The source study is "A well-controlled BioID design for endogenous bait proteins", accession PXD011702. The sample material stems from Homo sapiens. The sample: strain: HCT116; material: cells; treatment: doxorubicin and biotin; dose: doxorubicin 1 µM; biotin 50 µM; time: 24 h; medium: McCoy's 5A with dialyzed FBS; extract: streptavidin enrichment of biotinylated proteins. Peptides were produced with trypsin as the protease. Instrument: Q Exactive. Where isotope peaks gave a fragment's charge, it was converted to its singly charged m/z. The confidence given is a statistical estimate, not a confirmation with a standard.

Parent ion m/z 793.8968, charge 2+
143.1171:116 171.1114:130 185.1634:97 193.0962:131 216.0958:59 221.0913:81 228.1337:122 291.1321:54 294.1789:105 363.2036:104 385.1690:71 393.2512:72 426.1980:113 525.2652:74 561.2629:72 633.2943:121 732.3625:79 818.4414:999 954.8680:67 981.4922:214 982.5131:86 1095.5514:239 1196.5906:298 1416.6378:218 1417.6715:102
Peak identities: [(143.12, "a2"), (171.11, "b2"), (193.10, "internal GY-CO"), (216.10, "internal TN"), (221.09, "internal GY"), (228.13, "b3"), (294.18, "y2"), (393.25, "y3"), (426.20, "internal PDNV"), (525.27, "internal PDNVV"), (818.44, "y7"), (981.49, "y8"), (1095.55, "y9"), (1196.59, "y10")]
Possible identities:
#1 AVGYTNYPDNVVFK [0.99]
Modifications: none
Elemental formula: C74H107N17O22
Backbone bonds with an ion: 8 of 13
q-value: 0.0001
Protein: Pyruvate carboxylase, mitochondrial (PC, P11498)
Protein positions: 648-661
Species: Homo sapiens
Precursor neutral mass: 1585.779 Da
Order not fixed by the main ion series: A1-V2, P8-V11, F13-K14